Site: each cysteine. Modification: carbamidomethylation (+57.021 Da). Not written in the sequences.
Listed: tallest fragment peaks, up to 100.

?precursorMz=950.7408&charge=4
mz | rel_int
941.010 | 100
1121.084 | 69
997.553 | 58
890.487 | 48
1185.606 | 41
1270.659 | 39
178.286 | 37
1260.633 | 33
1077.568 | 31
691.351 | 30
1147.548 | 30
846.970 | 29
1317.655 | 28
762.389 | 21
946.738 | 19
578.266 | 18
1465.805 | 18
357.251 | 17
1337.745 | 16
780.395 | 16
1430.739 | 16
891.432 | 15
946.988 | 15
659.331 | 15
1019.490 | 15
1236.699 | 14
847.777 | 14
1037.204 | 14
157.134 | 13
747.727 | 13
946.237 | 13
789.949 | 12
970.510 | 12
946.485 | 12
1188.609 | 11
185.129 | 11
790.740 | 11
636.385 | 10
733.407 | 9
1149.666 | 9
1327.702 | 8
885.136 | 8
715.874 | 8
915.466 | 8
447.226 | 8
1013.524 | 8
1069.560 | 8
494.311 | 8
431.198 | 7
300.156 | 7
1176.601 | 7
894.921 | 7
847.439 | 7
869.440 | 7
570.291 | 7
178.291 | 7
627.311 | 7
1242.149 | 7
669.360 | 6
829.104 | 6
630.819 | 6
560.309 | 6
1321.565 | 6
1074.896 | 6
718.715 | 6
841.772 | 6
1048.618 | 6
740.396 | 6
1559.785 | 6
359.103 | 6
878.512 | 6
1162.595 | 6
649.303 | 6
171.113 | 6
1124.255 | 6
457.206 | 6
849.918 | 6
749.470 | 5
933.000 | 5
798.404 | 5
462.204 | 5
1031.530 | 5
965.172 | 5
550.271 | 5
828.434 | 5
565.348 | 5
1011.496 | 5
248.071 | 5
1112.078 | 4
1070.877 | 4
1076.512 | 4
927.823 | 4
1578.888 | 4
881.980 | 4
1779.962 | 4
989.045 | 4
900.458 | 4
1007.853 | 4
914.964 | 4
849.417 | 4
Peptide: ALMDFLAEQQIGIESCLTSNIQTSTVAELAAHPLK
Match confidence: confident, 99%
Competing matches: nothing close
Modified residues: only the fixed ones | Elemental formula: C165H271N43O55S2 | Source protein: Adenosine deaminase (add, Q8X661) | Residues: 230-264 | Measured neutral mass: 3798.934 Da | Order not shown by the fragments: A1-L2, M3-D4, V26-A27, P33-K35
Assignments:
- 941.010: y18^2+
- 1121.084: y21^2+
- 997.553: y19^2+
- 890.487: y17^2+
- 1185.606: y22^2+
- 1270.659: y24^2+
- 1260.633: b11
- 1077.568: y20^2+
- 691.351: b6
- 1147.548: b10
- 846.970: y16^2+
- 1317.655: b12
- 762.389: b7
- 946.738: parent-NH3^4+ iso1
- 578.266: b5
- 1465.805: y14
- 357.251: y3
- 1337.745: y13
- 1430.739: b13
- 891.432: b8
- 946.988: parent-NH3^4+ iso2
- 1019.490: b9
- 1236.699: y12
- 847.777: y24^3+ iso1
- 1037.204: y29^3+
- 157.134: a2
- 747.727: y21^3+
- 946.237: parent-H2O^4+
- 789.949: y15^2+
- 970.510: y27^3+
- 946.485: parent-NH3^4+
- 185.129: b2
- 790.740: y22^3+
- 636.385: y6
- 733.407: y14^2+
- 1149.666: y11
- 885.136: y25^3+
- 447.226: internal-DFLA
- 1013.524: y28^3+
- 494.311: y4
- 431.198: b4
- 300.156: internal-GIE
- 1176.601: y22-H2O^2+
- 847.439: y24^3+
- 1242.149: y23^2+
- 1074.896: y30^3+
- 718.715: y20^3+
- 1048.618: y10
- 1559.785: b14
- 878.512: y8
- 171.113: internal-IG
- 457.206: internal-AEQQ
- 749.470: y7
- 462.204: internal-SCLT
- 550.271: a5
- 828.434: y23^3+
- 565.348: y5
- 248.071: internal-SC
- 1112.078: y21-H2O^2+
- 927.823: y26^3+
- 1578.888: y15
- 881.980: y17-NH3^2+
- 1779.962: y17
- 989.045: y19-NH3^2+

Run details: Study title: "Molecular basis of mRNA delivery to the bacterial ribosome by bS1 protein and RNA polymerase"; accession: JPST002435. The analysed material came from Escherichia coli. Sample details: fraction: peptide SEC fraction 5. Protease: trypsin. Fragmentation: HCD; instrument: Orbitrap Fusion Lumos.